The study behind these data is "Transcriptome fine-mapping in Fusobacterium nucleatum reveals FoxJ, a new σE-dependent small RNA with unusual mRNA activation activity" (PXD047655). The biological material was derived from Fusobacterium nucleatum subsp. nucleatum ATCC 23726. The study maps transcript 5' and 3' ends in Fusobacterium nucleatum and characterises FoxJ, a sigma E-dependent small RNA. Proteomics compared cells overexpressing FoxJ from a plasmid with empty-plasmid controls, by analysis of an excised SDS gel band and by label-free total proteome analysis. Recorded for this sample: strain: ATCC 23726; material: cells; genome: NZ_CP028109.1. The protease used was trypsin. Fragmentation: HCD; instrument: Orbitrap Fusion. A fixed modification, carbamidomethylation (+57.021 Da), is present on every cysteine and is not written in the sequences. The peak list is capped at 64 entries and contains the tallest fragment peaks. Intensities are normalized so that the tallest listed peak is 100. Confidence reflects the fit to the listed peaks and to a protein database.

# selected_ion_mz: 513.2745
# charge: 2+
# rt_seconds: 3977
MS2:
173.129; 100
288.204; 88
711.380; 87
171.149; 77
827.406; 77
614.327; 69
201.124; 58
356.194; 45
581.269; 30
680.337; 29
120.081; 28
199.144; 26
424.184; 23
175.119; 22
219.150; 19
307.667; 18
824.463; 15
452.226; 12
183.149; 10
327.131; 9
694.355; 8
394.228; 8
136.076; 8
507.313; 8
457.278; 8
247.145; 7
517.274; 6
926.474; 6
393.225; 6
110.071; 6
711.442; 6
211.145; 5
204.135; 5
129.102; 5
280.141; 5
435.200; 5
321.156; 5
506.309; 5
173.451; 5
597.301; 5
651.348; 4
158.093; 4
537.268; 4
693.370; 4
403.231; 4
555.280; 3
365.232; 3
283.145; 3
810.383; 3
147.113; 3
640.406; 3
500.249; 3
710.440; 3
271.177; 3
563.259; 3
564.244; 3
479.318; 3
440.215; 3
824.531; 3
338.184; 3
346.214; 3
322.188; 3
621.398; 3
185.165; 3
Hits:
1) VVFVENYR	0.99
Share of listed intensity explained: 33%
Bonds covered: 7 of 7
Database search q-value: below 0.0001
Observed mass: 1024.534 Da
Order taken from the database: none
Ions assigned:
m/z 120.081: imm(F)
m/z 136.076: imm(Y)
m/z 158.093: y1-NH3
m/z 171.149: a2
m/z 175.119: y1
m/z 199.144: b2
m/z 321.156: y2-NH3
m/z 338.184: y2
m/z 346.214: b3
m/z 435.200: y3-NH3
m/z 452.226: y3
m/z 563.259: y4-H2O
m/z 564.244: y4-NH3
m/z 581.269: y4
m/z 680.337: y5
m/z 810.383: y6-NH3
m/z 827.406: y6
m/z 926.474: y7
Probable second peptide in the scan: SILPPNDIR, 2+, precursor 512.79. Ions: b2 201.124, y2 288.204, y3 403.231, y4 517.274, y5 614.327, y6 711.380, y7 824.463